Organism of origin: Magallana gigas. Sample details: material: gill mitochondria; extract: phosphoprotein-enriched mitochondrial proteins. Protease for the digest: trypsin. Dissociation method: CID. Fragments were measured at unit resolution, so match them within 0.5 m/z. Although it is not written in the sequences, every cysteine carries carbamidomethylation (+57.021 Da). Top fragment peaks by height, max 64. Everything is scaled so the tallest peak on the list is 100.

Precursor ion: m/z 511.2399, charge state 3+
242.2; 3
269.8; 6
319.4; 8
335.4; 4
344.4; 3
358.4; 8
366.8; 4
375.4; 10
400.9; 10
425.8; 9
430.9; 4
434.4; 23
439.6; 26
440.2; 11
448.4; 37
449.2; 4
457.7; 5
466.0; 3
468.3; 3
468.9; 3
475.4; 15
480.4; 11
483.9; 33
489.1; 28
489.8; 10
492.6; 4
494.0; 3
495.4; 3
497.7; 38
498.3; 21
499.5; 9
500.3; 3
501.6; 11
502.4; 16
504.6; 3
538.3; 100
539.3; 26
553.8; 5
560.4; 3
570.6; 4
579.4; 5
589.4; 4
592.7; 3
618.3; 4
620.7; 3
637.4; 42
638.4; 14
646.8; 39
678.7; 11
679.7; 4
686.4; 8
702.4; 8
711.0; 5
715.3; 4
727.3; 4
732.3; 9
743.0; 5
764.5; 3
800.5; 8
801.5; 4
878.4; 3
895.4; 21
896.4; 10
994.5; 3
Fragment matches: 375.4 (y3), 538.3 (y4), 637.4 (y5), 319.4 (y5^2+), 800.5 (y6), 400.9 (y6^2+), 457.7 (y7^2+), 618.3 (b5), 732.3 (b6), 366.8 (b6^2+), 895.4 (b7), 448.4 (b7^2+), 994.5 (b8), 497.7 (b8^2+), 579.4 (b9^2+), 638.4 (y5 iso1), 801.5 (y6 iso1), 896.4 (b7 iso1)
Proposed sequence: SEHTYNYVYLDK, probability 99%
Modifications: none; Molecular formula: C70H98N16O23; Calculated mass: 1530.6991 Da; Residues the ladder does not order: S1-Y5, L10-K12